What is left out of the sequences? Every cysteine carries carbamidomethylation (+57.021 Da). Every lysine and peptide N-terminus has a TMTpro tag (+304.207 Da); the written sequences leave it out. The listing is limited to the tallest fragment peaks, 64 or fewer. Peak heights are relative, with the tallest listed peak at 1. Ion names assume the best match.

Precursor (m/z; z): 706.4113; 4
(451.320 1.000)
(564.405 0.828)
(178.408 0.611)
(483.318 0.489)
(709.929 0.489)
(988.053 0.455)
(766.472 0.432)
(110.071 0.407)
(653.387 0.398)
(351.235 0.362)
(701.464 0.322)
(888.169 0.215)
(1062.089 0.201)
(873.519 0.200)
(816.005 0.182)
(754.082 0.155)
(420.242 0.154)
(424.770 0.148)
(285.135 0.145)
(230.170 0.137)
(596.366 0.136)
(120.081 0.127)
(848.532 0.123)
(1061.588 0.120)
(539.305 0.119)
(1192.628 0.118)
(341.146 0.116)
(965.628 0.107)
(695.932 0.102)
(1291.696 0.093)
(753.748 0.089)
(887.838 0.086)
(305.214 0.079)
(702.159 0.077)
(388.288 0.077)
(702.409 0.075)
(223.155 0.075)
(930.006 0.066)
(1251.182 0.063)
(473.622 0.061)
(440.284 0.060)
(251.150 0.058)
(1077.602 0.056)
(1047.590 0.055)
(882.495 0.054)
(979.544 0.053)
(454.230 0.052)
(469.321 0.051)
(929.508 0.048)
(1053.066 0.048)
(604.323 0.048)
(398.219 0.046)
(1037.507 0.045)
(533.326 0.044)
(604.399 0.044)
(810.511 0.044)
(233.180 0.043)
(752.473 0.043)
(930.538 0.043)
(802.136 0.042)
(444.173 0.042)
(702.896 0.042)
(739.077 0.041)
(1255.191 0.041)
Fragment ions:
451.320,y1
564.405,y2
701.464,y3
351.235,y3^2
848.532,y4
424.770,y4^2
1077.602,y6
539.305,y6^2
1192.628,y7
398.219,y7^3
1291.696,y8
702.896,y9^2
929.508,y13^2
420.242,b1
533.326,b2
965.628,b3
483.318,b3^2
596.366,b5^2
653.387,b6^2
709.929,b7^2
766.472,b8^2
816.005,b9^2
873.519,b10^2
930.538,b11^2
988.053,b12^2
1061.588,b13^2
753.748,b14^3
979.544,b12-NH3^2
1053.066,b13-NH3^2
702.159,parent-NH3^4
223.155,internal HI-CO
251.150,internal HI
285.135,internal FH
341.146,internal PEN
440.284,internal NILV
444.173,internal VDND
454.230,internal PENI
110.071,H immonium
120.081,F immonium
305.214,cleaved tag
702.409,parent-NH3^4 iso1
754.082,b14^3 iso1
930.006,y13^2 iso1
1062.089,b13^2 iso1
Sequence: DLKPENILVDNDFHIK (confident, 99%)
Mods: only the fixed ones; Elemental formula: C110[13C]21H211N25[15N]6O36; Intensity explained: 82%; Cleavages seen: 14 of 15; Protein match: Receptor-interacting serine/threonine-protein kinase 1 (RIPK1, Q13546); Precursor neutral mass: 2821.616 Da; Stretches of unproven order: P4-E5

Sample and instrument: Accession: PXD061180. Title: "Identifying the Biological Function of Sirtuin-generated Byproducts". organism=Homo sapiens. Recorded for this sample: strain: HCT116; material: cell lysate; extract: soluble fraction after 48-58 °C heat gradient; multiplexed treatments: water control, O-acetyl-ADP-ribose, ADP-ribose, nicotinamide, NAD, AMP (1 mM each). Digestion enzyme: trypsin. Acquisition details: instrument Orbitrap Fusion Lumos, fragmentation HCD.